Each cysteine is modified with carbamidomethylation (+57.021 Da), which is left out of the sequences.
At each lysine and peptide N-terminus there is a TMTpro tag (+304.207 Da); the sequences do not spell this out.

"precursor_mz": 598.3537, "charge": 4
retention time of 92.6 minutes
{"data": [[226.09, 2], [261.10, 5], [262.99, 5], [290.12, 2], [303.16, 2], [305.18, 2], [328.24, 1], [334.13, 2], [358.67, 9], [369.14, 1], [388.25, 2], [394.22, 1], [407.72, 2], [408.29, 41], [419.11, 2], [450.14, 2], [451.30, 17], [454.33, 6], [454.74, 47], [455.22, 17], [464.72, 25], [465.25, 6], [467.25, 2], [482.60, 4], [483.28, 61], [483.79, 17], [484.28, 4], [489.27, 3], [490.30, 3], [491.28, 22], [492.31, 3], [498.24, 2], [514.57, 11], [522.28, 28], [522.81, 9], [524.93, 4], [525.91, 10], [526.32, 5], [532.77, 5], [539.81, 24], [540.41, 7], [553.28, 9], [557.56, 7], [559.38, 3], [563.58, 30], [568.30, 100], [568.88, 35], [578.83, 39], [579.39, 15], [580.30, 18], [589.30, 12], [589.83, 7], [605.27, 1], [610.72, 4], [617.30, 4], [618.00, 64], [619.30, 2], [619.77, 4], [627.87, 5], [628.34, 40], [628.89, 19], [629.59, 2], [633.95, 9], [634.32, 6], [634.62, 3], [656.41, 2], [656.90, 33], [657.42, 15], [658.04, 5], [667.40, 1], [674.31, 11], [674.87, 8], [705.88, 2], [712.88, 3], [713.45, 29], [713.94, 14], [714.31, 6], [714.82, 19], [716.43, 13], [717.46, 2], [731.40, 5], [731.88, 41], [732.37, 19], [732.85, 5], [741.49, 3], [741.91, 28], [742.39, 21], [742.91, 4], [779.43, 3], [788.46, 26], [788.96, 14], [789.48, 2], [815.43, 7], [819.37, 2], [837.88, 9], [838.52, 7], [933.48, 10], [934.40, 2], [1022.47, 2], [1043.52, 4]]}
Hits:
* SVPQVLDLVGLGGKEDR (confidence 0.99)
Modified residues: only the fixed ones
Elemental formula: C93[13C]14H182N24[15N]4O32
Precursor mass error: +1.3 ppm
Share of listed intensity explained: 52%
Bonds covered: 12 of 16
Species: Streptomyces formicae
Measured neutral mass: 2389.386 Da
Peak annotations:
ion	m/z
y2	290.12
b5(2+)	408.29
y3	419.11
y5(2+)	454.74
y6(2+)	483.28
b2	491.28
b2+i	492.31
y7(2+)	539.81
y8(2+)	568.30
b8(2+)	578.83
y9(2+)	618.00
b9(2+)	628.34
b10(2+)	656.90
y10(2+)	674.31
b11(2+)	713.45
b4	716.43
b4+i	717.46
y11(2+)	731.88
b12(2+)	741.91
y12(2+)	788.46
b5	815.43
y13(2+)	837.88
b7	1043.52

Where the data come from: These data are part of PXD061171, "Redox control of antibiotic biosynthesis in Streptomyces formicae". The sample was taken from Streptomyces formicae. Conditions of this sample: material: whole-cell biomass; medium: SFM agar; time: 5 days growth. Enzymatic digestion was performed using trypsin. Setup: Orbitrap Eclipse, CID. Low-resolution MS/MS; allow 0.5 m/z on fragment masses.